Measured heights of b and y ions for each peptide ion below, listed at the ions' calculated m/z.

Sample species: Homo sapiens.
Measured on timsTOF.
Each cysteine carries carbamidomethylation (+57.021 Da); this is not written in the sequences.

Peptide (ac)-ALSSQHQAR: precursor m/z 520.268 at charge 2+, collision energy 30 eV
227.139 510 b2
246.156 223 y2
314.171 670 b3
374.215 320 y3
401.203 624 b4
511.274 640 y4
529.262 198 b5
639.332 759 y5
666.321 379 b6
726.364 501 y6
813.396 999 y7
865.416 480 b8
926.480 261 y8

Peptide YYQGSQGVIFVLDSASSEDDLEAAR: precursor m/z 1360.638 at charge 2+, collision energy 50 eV
883.394 725 b8
996.479 999 b9
1005.448 306 y9
1092.480 774 y10
1242.615 596 b11

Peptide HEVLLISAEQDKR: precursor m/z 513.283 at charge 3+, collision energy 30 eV
267.109 171 b2
303.214 429 y2
338.175 310 y5(2+)
353.218 177 b6(2+)
366.177 231 b3
417.209 999 y7(2+)
418.241 117 y3
473.751 251 y8(2+)
479.261 613 b4
546.299 462 y4
586.835 299 y10(2+)
592.345 555 b5
675.342 395 y5
705.429 184 b6
746.379 278 y6
792.461 193 b7
833.411 391 y7
946.495 175 y8
992.541 103 b9
1059.579 99 y9

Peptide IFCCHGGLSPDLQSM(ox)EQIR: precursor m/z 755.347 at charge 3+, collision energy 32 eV
288.203 391 y2
390.189 386 y6(2+)
416.262 529 y3
421.190 285 b3
454.219 999 y7(2+)
473.207 143 b8(2+)
510.761 650 y8(2+)
516.723 412 b9(2+)
545.304 608 y4
616.801 856 y10(2+)
622.763 687 b11(2+)
660.317 529 y11(2+)
679.305 386 b12(2+)
692.340 719 y5
718.280 418 b5
743.334 423 b13(2+)
779.372 846 y6
786.850 491 b14(2+)
832.323 275 b7
860.368 418 b15(2+)
907.430 576 y7
945.407 412 b8
1002.440 529 y17(2+)
1020.514 539 y8
1032.439 375 b9
1045.461 523 b18(2+)
1075.974 840 y18(2+)
1135.541 296 y9
1232.594 587 y10
1244.519 307 b11
1319.626 222 y11
1357.603 455 b12

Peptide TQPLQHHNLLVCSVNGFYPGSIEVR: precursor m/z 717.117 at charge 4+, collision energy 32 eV
230.114 231 b2
274.187 228 y2
379.214 547 y7(2+)
440.250 323 b4
460.745 743 y8(2+)
516.314 199 y4
535.281 139 b9(2+)
568.309 192 b5
591.823 587 b10(2+)
603.346 242 y5
641.357 356 b11(2+)
660.367 281 y6
705.368 409 b6
721.372 540 b12(2+)
757.420 999 y7
764.888 398 b13(2+)
814.422 313 b14(2+)
842.427 114 b7
871.444 448 b15(2+)
899.954 999 b16(2+)
920.484 213 y8
973.489 370 b17(2+)
1012.517 192 y18(2+)
1055.020 402 b18(2+)
1067.552 110 y9
1124.573 128 y10
1182.638 252 b10
1238.616 224 y11
1281.706 160 b11